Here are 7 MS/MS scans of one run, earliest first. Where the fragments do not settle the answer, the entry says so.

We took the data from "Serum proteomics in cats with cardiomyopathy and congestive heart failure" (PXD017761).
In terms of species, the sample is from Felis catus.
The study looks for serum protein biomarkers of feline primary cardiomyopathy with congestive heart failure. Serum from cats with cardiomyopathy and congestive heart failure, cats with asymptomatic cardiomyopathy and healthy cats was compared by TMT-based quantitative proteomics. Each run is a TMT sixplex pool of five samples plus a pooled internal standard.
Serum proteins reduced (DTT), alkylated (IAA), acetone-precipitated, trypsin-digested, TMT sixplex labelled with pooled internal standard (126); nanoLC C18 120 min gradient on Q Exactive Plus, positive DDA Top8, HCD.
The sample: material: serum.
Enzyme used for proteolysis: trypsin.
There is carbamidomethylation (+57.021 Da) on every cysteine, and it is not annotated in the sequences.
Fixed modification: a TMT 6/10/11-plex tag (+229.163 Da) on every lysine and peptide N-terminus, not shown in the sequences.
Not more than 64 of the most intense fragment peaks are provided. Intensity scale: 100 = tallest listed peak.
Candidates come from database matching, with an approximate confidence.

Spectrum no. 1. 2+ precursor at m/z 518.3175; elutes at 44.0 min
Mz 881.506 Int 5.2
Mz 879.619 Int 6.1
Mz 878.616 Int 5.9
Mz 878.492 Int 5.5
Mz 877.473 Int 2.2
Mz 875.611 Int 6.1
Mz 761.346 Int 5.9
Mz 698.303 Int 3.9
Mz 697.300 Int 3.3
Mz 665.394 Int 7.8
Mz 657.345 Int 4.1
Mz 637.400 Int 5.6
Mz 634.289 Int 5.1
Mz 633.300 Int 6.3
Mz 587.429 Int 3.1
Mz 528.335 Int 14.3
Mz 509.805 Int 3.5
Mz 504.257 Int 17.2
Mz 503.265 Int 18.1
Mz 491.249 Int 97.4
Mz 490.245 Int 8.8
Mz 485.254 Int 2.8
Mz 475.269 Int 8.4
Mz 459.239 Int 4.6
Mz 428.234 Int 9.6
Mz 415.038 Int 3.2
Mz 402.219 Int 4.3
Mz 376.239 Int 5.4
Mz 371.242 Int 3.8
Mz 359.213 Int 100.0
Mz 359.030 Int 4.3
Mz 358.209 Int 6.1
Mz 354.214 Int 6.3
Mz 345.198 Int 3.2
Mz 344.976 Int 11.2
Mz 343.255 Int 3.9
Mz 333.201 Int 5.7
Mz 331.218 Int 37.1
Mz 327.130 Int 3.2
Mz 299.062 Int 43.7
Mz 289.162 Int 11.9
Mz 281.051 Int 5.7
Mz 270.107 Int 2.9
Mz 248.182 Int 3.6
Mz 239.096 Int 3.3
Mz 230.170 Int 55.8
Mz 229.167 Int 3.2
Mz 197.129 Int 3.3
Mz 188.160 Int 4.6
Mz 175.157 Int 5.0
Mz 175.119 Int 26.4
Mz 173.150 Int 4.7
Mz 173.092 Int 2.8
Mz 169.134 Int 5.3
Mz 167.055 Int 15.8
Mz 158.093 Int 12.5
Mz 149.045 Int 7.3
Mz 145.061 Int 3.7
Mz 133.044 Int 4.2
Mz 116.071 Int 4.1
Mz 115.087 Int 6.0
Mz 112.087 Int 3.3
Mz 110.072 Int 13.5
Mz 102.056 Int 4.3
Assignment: no reliable match

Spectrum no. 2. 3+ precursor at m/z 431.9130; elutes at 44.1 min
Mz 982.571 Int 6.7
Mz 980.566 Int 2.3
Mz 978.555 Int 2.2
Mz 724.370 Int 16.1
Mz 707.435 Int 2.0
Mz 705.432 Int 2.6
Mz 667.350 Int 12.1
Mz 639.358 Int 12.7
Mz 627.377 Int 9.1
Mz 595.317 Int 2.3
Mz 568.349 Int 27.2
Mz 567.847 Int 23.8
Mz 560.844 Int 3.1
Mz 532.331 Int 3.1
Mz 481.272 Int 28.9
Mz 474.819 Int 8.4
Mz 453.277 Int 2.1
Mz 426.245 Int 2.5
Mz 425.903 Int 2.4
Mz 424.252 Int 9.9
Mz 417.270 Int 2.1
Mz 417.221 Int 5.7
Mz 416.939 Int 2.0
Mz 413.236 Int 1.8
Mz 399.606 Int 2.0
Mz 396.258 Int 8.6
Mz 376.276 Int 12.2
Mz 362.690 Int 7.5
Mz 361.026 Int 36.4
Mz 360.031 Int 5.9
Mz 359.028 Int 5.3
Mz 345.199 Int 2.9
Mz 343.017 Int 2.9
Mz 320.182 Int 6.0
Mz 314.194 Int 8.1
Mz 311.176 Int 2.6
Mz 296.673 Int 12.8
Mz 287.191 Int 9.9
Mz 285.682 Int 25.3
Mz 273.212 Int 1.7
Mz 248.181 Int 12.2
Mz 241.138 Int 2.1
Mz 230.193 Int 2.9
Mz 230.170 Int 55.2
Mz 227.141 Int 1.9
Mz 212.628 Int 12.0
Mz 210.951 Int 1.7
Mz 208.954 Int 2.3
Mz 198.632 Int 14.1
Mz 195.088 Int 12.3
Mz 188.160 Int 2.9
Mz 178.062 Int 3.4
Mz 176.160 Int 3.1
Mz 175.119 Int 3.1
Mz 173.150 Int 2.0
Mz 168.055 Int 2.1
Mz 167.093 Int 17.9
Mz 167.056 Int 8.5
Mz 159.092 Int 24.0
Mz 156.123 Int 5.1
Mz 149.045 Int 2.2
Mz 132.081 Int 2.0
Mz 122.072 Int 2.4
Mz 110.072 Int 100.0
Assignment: GHGWGHGK
Estimated probability: 98%
Formula: C53[13C]8H90N16[15N]2O13 | Taxon: Felis catus
Peak identities:
110.07: immonium H
159.09: immonium W
167.09: HG-CO internal
195.09: HG internal
212.63: b(2)^2
230.17: cleaved tag
241.14: b(3)^2
285.68: y(3)^2
287.19: b(1)
314.19: y(4)^2
362.69: b(5)^2
376.28: y(1)
396.26: a(2)
424.25: b(2)
425.90: prec-H2O^3
453.28: a(3)
481.27: b(3)
627.38: y(4)
639.36: a(4)
667.35: b(4)
724.37: b(5)

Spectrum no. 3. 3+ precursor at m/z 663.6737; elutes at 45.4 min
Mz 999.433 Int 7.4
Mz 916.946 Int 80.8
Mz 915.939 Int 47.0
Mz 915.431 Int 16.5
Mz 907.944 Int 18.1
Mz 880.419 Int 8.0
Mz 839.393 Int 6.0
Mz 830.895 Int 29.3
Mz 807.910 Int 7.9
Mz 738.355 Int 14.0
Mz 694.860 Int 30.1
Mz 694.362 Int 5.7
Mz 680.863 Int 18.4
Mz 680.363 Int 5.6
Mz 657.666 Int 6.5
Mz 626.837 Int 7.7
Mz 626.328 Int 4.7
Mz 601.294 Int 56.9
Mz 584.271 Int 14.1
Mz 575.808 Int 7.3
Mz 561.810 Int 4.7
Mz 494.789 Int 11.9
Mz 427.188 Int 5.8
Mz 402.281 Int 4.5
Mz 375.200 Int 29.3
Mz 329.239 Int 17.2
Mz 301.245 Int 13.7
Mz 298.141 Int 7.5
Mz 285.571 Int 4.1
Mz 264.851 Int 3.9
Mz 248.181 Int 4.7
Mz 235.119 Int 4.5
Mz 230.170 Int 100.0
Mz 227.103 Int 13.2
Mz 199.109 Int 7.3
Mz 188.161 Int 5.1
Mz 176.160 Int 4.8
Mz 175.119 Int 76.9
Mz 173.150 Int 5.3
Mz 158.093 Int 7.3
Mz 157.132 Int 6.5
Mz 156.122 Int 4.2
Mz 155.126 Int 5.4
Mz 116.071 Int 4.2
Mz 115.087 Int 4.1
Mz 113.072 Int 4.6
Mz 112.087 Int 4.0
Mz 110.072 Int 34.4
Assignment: VGSKCCTHPEAER
Estimated probability: 99%
Formula: C76[13C]8H139N23[15N]2O26S2 | Taxon: Felis catus
Peak identities:
110.07: immonium H
112.09: immonium R-NH3
158.09: y(1)-NH3
175.12: y(1)
199.11: PE-CO internal
227.10: PE internal
230.17: cleaved tag
235.12: HP internal
298.14: PEA internal
301.25: a(1)
329.24: b(1)
375.20: y(3)
575.81: b(6)^2
584.27: y(5)-NH3
601.29: y(5)
626.33: b(7)^2
657.67: prec-H2O^3
694.86: b(8)^2
738.36: y(6)
807.91: b(10)^2
830.90: y(12)^2
839.39: y(7)
907.94: b(12)^2
999.43: y(8)

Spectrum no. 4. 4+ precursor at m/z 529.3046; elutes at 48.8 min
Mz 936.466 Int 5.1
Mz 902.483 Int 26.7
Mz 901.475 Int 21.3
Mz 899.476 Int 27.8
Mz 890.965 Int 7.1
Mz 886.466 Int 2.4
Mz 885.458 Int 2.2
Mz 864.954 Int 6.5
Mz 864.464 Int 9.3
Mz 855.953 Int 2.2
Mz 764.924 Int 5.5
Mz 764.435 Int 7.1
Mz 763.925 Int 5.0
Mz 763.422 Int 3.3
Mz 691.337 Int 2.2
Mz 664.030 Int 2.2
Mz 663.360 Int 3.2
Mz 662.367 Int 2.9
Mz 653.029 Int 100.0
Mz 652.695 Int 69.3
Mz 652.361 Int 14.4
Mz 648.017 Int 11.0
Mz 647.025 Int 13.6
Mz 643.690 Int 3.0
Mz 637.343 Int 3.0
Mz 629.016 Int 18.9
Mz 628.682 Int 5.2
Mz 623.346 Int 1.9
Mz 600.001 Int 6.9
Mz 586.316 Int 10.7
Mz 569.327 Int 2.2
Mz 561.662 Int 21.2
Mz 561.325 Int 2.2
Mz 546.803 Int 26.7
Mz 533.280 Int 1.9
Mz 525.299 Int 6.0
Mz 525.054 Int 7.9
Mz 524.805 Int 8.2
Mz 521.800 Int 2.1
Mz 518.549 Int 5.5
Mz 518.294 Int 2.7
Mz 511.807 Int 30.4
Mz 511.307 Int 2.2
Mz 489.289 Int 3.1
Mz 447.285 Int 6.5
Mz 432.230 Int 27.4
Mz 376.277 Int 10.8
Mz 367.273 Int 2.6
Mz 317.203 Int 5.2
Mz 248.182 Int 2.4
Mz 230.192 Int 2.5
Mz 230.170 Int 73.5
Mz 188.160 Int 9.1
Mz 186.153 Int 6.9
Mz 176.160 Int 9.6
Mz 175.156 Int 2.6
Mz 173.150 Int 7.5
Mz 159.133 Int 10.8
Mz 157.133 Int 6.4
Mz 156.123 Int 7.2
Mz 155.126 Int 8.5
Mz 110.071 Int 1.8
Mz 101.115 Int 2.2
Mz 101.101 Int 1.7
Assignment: SDTSKDECKK
Estimated probability: 99%
Formula: C78[13C]16H160N18[15N]4O29S | Taxon: Felis catus
Peak identities:
230.17: cleaved tag
317.20: b(1)
367.27: y(2)^2
376.28: y(1)
432.23: b(2)
447.29: y(3)^2
489.29: b(5)^2
511.81: y(4)^2
524.81: prec-H2O^4
525.05: prec-NH3^4
533.28: b(3)
546.80: b(6)^2
561.66: y(8)^3
569.33: y(5)^2
600.00: y(9)^3
691.34: b(8)^2

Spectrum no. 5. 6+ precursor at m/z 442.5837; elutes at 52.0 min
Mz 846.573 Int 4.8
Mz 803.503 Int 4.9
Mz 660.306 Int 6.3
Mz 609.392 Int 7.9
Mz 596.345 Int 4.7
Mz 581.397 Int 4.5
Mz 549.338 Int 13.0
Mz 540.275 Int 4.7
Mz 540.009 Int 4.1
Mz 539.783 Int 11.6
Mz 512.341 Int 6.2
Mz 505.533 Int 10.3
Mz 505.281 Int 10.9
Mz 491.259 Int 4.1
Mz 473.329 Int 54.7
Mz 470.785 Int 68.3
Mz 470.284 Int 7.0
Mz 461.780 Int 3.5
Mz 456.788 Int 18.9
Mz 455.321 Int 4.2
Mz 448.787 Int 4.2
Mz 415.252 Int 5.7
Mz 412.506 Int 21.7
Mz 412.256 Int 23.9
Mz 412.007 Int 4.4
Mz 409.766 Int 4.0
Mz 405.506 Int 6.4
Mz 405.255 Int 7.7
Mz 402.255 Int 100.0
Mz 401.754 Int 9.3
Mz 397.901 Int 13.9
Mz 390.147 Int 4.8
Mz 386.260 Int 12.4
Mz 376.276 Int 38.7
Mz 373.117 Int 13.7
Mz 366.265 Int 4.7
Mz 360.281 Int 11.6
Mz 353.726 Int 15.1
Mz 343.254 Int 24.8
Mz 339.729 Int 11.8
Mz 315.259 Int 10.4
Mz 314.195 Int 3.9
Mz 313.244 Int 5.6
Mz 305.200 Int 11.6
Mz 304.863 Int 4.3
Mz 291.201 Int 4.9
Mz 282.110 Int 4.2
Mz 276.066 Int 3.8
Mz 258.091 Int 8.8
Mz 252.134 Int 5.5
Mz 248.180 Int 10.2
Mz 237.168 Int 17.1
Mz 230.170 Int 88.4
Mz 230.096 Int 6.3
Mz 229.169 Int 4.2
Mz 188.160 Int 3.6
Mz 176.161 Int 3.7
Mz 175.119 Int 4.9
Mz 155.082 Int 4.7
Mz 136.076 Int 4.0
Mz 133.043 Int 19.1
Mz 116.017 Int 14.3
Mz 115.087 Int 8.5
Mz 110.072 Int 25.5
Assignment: KTDHPPGPKPCDCPK
Estimated probability: 90%
Formula: C105[13C]16H196N26[15N]4O31S2
Peak identities:
110.07: immonium H
133.04: immonium C(cam)
230.17: cleaved tag
237.17: y(2)^2
252.13: PPG internal
314.20: b(4)^3
373.12: PCD internal
376.28: y(1)
397.90: b(7)^3
402.26: b(3)^2
455.32: y(2)-H2O
461.78: b(4)-H2O^2
470.79: b(4)^2
473.33: y(2)
512.34: GPK internal
549.34: b(9)^3
596.35: b(7)^2
609.39: PGPK internal
803.50: b(3)

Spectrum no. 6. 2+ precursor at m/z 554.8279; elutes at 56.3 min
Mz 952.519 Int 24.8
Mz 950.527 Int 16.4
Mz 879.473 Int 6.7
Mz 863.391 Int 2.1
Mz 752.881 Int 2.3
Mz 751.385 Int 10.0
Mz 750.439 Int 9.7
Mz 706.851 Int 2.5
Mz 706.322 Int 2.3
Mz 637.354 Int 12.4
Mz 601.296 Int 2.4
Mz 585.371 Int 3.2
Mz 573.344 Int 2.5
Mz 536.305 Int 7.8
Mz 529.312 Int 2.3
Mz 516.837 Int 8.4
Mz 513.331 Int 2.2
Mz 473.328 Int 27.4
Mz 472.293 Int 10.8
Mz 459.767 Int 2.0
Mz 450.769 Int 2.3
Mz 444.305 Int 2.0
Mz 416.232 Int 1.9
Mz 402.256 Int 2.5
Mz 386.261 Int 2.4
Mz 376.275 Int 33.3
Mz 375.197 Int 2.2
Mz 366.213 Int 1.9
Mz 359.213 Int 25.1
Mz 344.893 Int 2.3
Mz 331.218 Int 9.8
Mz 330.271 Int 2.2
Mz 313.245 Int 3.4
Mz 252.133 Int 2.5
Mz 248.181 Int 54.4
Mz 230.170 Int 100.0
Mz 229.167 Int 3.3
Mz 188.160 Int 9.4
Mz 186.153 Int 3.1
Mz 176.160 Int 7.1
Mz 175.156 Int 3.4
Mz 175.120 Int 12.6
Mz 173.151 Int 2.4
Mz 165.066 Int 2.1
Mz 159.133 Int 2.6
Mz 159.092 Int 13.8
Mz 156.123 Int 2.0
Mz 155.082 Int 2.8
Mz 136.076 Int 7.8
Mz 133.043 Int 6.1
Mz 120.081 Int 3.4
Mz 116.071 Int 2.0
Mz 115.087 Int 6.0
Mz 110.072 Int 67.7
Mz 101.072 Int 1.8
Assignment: no confident match

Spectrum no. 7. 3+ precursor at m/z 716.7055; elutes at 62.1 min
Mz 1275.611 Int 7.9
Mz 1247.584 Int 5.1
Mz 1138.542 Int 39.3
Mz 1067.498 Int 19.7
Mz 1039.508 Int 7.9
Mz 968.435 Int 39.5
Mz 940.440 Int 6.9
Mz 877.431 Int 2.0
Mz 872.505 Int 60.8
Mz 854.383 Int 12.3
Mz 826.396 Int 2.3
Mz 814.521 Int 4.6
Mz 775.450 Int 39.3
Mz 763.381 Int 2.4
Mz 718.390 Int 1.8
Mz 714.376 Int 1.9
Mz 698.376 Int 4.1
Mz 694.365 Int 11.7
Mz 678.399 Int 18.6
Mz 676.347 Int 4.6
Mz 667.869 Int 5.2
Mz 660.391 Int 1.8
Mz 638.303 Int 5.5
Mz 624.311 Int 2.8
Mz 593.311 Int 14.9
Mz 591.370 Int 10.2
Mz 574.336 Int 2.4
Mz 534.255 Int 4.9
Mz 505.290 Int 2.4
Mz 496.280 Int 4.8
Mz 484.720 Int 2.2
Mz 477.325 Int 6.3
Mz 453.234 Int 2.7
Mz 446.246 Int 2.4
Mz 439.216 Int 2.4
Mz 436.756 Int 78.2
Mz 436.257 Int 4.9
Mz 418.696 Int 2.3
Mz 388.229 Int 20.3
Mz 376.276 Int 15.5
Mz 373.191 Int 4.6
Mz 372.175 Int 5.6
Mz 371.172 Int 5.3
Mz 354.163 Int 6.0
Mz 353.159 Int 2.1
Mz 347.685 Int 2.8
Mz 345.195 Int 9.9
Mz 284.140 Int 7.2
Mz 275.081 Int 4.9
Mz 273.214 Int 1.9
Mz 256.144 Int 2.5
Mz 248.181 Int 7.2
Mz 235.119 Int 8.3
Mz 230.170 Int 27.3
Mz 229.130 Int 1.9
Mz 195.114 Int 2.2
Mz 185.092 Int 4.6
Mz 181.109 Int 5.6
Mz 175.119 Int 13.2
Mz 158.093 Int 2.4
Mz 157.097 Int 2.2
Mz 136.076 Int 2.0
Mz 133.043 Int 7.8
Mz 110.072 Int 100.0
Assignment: unidentified